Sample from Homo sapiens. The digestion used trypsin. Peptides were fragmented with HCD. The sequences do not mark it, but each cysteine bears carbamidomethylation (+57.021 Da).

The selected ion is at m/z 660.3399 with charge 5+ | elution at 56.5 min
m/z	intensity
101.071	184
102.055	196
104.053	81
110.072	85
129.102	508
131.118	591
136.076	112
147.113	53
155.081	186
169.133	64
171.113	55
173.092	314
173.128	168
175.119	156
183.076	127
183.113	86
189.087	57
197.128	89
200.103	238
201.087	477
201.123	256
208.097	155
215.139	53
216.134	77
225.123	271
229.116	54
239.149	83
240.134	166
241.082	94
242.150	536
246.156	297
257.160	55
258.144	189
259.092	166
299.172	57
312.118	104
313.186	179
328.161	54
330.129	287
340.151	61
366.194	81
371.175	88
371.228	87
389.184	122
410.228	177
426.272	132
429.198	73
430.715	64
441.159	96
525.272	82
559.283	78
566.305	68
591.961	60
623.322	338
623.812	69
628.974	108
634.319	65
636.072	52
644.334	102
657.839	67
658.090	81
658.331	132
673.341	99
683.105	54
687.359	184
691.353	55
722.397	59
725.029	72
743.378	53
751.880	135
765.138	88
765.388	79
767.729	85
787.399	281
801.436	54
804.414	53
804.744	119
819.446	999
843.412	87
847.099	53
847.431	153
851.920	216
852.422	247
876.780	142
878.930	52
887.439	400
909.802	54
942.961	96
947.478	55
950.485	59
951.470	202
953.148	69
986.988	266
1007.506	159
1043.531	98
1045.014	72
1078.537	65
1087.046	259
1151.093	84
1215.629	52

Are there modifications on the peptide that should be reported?
No, nothing to report.

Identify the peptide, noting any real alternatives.
LQAEEVAQQKSLAQAEAEKQKEEAEREAR (secure, 99%)

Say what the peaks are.
242.150 (b2), 887.439 (y15(2+)), 246.156 (y2), 330.129 (internal-AEE), 787.399 (y13(2+)), 225.123 (b2-NH3), 986.988 (y17(2+)), 1087.046 (y19(2+)), 852.422 (y14(2+) 13C), 851.920 (y14(2+)), 951.470 (y16(2+)), 102.055 (E immonium), 687.359 (y11(2+)), 101.071 (Q immonium), 313.186 (b3), 175.119 (y1), 876.780 (y23(3+)), 751.880 (y12(2+)), 658.331 (y17(3+)), 312.118 (internal-AEE-H2O), 1043.531 (y18(2+)), 942.961 (y16-NH3(2+)), 767.729 (y20(3+)), 1151.093 (y20(2+)), 525.272 (y13(3+)), 366.194 (y6(2+)), 559.283 (y9(2+)), 429.198 (internal-AEEV), 725.029 (y19(3+)), 1078.537 (y19-NH3(2+)), 430.715 (y7(2+)), 591.961 (y15(3+)), 299.172 (internal-VAQ), 909.802 (y24(3+)), 328.161 (internal-AQQ), 878.930 (y15-NH3(2+))

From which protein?
Plectin (PLEC, Q15149), residues 1783 to 1811.